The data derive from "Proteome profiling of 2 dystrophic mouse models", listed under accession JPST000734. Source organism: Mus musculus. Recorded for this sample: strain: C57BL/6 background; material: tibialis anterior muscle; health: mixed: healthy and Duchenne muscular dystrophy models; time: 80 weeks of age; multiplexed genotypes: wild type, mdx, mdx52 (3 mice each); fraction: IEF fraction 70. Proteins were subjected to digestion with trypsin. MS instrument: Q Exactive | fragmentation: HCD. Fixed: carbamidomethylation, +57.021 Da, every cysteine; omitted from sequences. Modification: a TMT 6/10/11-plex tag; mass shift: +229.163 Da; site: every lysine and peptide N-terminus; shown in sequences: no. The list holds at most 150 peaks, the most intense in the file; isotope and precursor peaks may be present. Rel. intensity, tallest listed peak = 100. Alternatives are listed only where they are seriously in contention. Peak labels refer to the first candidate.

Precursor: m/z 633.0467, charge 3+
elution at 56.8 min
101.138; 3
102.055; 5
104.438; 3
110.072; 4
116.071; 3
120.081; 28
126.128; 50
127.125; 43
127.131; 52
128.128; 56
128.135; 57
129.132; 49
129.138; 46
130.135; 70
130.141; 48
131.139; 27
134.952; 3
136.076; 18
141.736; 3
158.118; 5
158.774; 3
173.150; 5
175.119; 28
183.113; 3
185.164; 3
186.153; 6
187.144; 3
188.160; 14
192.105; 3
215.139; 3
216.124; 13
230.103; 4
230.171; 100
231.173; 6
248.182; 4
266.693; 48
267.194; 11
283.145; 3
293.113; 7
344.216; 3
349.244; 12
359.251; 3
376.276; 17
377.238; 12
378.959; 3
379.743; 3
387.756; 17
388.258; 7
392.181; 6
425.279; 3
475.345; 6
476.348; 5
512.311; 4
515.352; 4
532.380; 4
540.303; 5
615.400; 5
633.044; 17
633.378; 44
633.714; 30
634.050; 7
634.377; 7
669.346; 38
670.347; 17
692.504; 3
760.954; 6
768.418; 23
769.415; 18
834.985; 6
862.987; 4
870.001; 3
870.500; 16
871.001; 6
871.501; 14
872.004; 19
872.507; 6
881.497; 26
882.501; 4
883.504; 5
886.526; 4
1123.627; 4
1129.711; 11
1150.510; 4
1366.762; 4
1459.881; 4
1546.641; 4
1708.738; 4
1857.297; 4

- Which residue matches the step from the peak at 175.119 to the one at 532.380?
  A residue mass of 357.258, that of lysine (K) with a TMT 6/10/11-plex tag, matches the observed gap of 357.261.

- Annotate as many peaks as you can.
  * 102.06 = imm. E
* 120.08 = imm. F
* 126.13 = tag reporter
* 127.13 = tag reporter
* 127.13 = tag reporter
* 128.13 = tag reporter
* 128.14 = tag reporter
* 129.13 = tag reporter
* 129.14 = tag reporter
* 130.14 = tag reporter
* 130.14 = tag reporter
* 131.14 = tag reporter
* 136.08 = imm. Y
* 175.12 = y1
* 230.17 = cleaved tag
* 231.17 = cleaved tag iso1
* 266.69 = y2^2
* 267.19 = y2^2 iso1
* 293.11 = internal-YE
* 349.24 = a1
* 377.24 = b1
* 387.76 = y4^2
* 388.26 = y4^2 iso1
* 392.18 = internal-YEV
* 512.31 = a2
* 515.35 = y2-17
* 532.38 = y2
* 540.30 = b2
* 633.04 = p^3
* 669.35 = b3
* 670.35 = b3 iso1
* 760.95 = y10^2
* 768.42 = b4
* 769.42 = b4 iso1
* 881.50 = b5
* 882.50 = b5 iso1
* 886.53 = y5-17
* 1123.63 = b7
* 1129.71 = y7

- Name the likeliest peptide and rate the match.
  1) FYEVLLELEKR | 0.99

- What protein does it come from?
  3-keto-steroid reductase/17-beta-hydroxysteroid dehydrogenase 7 (Hsd17b7, O88736), residues 312 to 322.

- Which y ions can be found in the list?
  y1, y2, y4, y7 and y10.

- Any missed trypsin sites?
  1: after K10.